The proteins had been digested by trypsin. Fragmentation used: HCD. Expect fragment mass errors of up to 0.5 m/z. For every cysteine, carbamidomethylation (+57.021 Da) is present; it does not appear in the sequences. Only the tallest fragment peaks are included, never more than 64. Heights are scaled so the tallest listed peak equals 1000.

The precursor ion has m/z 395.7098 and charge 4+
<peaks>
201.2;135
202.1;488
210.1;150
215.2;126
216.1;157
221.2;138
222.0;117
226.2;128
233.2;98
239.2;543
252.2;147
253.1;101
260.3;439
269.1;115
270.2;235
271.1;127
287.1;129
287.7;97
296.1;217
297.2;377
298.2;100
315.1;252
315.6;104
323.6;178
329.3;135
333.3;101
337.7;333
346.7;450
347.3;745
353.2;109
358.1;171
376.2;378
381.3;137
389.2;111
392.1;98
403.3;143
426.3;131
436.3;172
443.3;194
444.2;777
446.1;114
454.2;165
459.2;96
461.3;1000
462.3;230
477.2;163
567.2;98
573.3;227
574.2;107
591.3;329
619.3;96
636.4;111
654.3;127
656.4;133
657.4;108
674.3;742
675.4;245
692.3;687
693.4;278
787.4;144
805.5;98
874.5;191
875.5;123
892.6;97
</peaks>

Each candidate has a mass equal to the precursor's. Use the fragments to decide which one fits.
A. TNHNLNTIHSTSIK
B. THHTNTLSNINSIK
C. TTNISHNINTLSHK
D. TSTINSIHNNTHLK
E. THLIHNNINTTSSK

The answer is B, THHTNTLSNINSIK. Count of matched b and y ions: 8 for A, 17 for B, 2 for C, 2 for D and 7 for E.

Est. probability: 99%
Fragment annotation: b2-H2O at 221.2 | b2 at 239.2 | y2 at 260.3 | b5^2+ at 296.1 | y3-H2O at 329.3 | b6^2+ at 346.7 | y3 at 347.3 | b3 at 376.2 | b7^2+ at 403.3 | y4-H2O at 443.3 | y4 at 461.3 | y4 isotope at 462.3 | b4 at 477.2 | b5-H2O at 573.3 | b5-H2O isotope at 574.2 | b5 at 591.3 | b6-H2O at 674.3 | b6 at 692.3 | b6 isotope at 693.4 | b7-H2O at 787.4 | b7 at 805.5 | b8-H2O at 874.5 | b8-H2O isotope at 875.5 | b8 at 892.6